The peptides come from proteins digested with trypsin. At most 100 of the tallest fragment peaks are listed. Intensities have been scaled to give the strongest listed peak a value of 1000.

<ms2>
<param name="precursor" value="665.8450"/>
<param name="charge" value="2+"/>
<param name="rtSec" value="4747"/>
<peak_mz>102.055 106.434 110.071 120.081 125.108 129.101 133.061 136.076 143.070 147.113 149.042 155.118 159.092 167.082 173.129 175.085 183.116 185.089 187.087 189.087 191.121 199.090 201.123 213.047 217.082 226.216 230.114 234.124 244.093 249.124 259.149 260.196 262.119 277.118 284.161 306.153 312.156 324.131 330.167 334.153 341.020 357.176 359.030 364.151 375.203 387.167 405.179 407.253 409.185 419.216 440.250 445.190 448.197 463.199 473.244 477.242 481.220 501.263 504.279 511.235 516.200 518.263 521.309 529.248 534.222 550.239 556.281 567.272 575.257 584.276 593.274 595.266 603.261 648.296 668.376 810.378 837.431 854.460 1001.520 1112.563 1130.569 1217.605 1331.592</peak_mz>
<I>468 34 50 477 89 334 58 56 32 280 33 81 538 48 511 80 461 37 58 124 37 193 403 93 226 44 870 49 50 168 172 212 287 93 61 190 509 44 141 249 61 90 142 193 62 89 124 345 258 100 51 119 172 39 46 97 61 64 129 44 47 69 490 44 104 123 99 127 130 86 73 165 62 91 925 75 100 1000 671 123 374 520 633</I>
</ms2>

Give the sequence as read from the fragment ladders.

At charge 2+, a precursor m/z of 665.8450 gives a neutral mass of 1329.675 Da.

Starting from water plus a proton (19.018), the y series reads from the C-terminus:
y1 147.113: +128.095 = K
y2 260.196: +113.083 = L/I
y4 521.309: +261.113 = possibly F + N
y5 668.376: +147.067 = F
y6 854.460: +186.084 = W
y7 1001.520: +147.060 = F
y8 1130.569: +129.049 = E
y9 1217.605: +87.036 = S
From the end of the y ladder to the whole peptide (MH+): 113.08 = L/I

Series: b; read from: N-terminus; start: a proton (1.007):
b2 201.123: +200.116 = possibly L/I + S, or T + V
b3 330.167: +129.044 = E
b4 477.242: +147.075 = F
b6 810.378: +333.136 = possibly F + W

Sequence with mass gaps: LSEFWF[261.113 Da]LK. I and L are not distinguished.

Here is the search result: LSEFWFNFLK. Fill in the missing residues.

- NF: calculated 261.111, observed 261.113
Whole peptide: calculated 1329.676 Da, measured 1329.675.

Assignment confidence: 99%
Annotation: 854.460 y6, 668.376 y5, 1001.520 y7, 159.092 immonium W, 1217.605 y9, 173.129 a2, 312.156 b3-H2O, 521.309 y4, 120.081 immonium F, 102.055 immonium E, 183.116 b2-H2O, 201.123 b2, 1130.569 y8, 129.101 y1-H2O, 262.119 internal FN, 147.113 y1, 409.185 internal FNF, 334.153 internal FW, 217.082 internal SE, 260.196 y2, 364.151 internal SEF, 448.197 internal WFN, 249.124 internal EF-CO, 595.266 internal FWFN, 330.167 b3, 504.279 y4-NH3, 189.087 internal SE-CO, 1112.563 y8-H2O, 445.190 internal EFW-H2O, 837.431 y6-NH3, 419.216 y6-NH3++, 477.242 b4, 277.118 internal EF, 810.378 b6, 501.263 y7++, 375.203 internal NFL, 481.220 internal FWF, 234.124 internal FN-CO, 463.199 internal EFW